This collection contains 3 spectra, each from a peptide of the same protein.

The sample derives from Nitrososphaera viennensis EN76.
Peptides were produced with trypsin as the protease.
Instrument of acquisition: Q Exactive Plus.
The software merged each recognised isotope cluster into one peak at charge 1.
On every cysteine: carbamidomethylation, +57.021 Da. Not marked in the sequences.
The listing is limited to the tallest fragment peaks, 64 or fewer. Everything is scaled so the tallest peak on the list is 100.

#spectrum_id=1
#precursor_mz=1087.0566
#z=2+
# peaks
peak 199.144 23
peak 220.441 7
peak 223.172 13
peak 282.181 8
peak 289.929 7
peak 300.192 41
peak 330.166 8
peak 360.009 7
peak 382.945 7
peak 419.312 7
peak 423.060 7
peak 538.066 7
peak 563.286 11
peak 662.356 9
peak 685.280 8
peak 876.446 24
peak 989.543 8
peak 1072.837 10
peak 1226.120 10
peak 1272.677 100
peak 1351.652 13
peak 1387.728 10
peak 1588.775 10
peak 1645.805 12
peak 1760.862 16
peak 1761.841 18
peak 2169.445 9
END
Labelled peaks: 563.286 y5; 662.356 y6; 876.446 y8; 989.543 y9; 1272.677 y12; 1387.728 y13; 1588.775 y15; 1645.805 y16; 1760.862 y17; 199.144 b2; 300.192 b3; 282.181 b3-H2O; 330.166 int. TID
Leading candidate: VVTIDGNSDPSVLDVVGEMVK
Estimated probability: 99%

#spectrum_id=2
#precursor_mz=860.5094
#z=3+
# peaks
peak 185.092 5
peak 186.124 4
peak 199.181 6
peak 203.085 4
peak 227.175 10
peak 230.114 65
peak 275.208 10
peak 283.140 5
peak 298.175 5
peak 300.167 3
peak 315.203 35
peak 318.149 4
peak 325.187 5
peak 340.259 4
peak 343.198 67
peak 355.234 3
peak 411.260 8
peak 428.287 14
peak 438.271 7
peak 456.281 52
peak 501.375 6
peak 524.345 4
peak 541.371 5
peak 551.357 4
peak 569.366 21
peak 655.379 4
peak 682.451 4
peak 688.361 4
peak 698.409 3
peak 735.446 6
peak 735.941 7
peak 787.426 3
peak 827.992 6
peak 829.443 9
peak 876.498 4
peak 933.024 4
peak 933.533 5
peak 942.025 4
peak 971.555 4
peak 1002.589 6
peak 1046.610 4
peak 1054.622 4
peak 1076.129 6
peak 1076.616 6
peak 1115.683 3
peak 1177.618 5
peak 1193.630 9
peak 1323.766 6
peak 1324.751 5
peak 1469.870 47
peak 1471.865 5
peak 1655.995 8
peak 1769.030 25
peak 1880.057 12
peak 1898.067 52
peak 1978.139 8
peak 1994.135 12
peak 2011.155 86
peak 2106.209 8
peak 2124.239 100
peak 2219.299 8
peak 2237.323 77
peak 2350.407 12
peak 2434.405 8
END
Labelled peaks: 275.208 y2; 501.375 y4; 1002.589 y8; 1115.683 y9; 1469.870 y13; 827.992 y15²⁺; 1769.030 y16; 1898.067 y17; 2011.155 y18; 2124.239 y19; 2237.323 y20; 2350.407 y21; 230.114 b3; 343.198 b4; 456.281 b5; 569.366 b6; 682.451 b7; 876.498 y16-NH3²⁺; 1880.057 y17-H2O; 1994.135 y18-NH3; 2219.299 y20-H2O; 325.187 b4-H2O; 438.271 b5-H2O; 551.357 b6-H2O; 315.203 a4; 428.287 a5; 541.371 a6; 185.092 int. PS; 186.124 int. GK; 199.181 int. II-CO; 227.175 int. II; 300.167 int. NGK; 340.259 int. III; 355.234 int. GAII
Leading candidate: TGAIIILENGKPSGIITERDILKK
Estimated probability: 99%

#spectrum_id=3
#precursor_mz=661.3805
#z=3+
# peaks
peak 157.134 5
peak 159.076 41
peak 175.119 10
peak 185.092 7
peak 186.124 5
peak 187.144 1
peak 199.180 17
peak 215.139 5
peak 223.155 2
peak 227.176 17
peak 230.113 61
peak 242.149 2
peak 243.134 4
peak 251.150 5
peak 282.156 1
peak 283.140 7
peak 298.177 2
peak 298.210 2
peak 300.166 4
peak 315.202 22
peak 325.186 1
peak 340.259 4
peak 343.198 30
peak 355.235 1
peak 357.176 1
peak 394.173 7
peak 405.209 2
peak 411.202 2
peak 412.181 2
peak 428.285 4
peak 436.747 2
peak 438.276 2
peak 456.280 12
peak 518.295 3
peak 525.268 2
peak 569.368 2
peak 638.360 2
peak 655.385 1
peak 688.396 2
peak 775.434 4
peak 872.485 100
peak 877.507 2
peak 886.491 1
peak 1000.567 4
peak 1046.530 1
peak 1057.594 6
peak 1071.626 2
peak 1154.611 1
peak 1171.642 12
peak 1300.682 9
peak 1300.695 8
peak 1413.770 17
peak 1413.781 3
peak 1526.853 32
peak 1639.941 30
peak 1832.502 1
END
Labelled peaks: 175.119 y1; 405.209 y3; 518.295 y4; 688.396 y6; 775.434 y7; 872.485 y8; 436.747 y8²⁺; 1000.567 y9; 1057.594 y10; 1171.642 y11; 1300.682 y12; 1413.770 y13; 1526.853 y14; 1639.941 y15; 159.076 b2; 230.113 b3; 343.198 b4; 456.280 b5; 569.368 b6; 1154.611 y11-NH3; 325.186 b4-H2O; 438.276 b5-H2O; 315.202 a4; 428.285 a5; 655.385 p-H2O³⁺; 185.092 int. PS; 186.124 int. GK; 187.144 int. IT-CO; 199.180 int. II-CO; 215.139 int. IT; 227.176 int. II; 242.149 int. GAI; 243.134 int. LE; 298.210 int. AII; 300.166 int. NGK; 340.259 int. III; 355.235 int. GAII; 357.176 int. LEN
Leading candidate: TGAIIILENGKPSGIITER
Estimated probability: 99%

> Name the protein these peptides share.
CBS domain-containing protein (NVIE_003940, A0A060HMZ3).

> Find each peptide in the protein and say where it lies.
VVTIDGNSDPSVLDVVGEMVK (12-32), TGAIIILENGKPSGIITER (35-53), TGAIIILENGKPSGIITERDILKK (35-58).

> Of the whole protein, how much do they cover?
The peptides cover 45 of the 145 residues, i.e. 31%.